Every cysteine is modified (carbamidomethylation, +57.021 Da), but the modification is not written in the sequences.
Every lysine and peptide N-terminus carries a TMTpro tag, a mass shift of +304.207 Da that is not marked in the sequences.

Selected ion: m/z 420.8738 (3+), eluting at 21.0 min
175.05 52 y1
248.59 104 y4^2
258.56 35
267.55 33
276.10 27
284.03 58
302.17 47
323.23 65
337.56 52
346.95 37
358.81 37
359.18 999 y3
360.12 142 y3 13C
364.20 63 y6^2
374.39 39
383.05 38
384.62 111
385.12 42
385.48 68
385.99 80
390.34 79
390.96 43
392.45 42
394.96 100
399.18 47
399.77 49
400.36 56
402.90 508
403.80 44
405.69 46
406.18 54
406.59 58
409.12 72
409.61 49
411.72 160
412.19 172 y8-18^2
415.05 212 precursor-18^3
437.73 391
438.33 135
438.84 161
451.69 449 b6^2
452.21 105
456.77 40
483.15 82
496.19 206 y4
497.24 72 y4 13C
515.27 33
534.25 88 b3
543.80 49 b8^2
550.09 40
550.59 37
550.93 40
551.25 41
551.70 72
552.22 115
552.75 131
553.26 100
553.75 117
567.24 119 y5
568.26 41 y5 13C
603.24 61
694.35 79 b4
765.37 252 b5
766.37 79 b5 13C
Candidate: DGGCAHPSR 0.99
Chemical formula: C44[13C]7H82N16[15N]2O17S | Mass error: -0.5 ppm | Matched intensity: 45% | Source protein: Acyl-CoA synthetase (NDP forming) (KY5_5978, A0A291QHK5) | Protein's organism: Streptomyces formicae

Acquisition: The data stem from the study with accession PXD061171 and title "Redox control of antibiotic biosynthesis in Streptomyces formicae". Sampled organism(s): Streptomyces formicae. Sample details: material: whole-cell biomass; medium: SFM agar; time: 5 days growth. Peptides were produced with trypsin as the protease. Setup: Orbitrap Eclipse, CID. Expect fragment mass errors of up to 0.5 m/z.